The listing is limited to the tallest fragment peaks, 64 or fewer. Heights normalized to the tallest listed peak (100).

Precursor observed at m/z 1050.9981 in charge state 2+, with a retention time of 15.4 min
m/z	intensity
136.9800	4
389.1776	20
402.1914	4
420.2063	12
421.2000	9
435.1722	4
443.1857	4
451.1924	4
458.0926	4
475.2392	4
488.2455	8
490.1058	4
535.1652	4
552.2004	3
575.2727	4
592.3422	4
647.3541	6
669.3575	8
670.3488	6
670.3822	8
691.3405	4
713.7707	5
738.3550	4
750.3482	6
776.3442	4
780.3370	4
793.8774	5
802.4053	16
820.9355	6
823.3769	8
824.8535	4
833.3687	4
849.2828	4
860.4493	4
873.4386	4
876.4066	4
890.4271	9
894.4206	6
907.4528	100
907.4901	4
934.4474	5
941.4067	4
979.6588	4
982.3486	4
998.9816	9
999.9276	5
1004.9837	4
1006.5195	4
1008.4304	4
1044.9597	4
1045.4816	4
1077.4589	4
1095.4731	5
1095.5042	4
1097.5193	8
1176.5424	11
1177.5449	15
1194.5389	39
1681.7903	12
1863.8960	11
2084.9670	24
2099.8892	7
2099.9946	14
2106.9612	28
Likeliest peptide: unidentified
Precursor neutral mass: 2099.982 Da

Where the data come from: Enzymatic digestion was performed using trypsin. Fragmentation by CID; spectra measured on timsTOF Pro.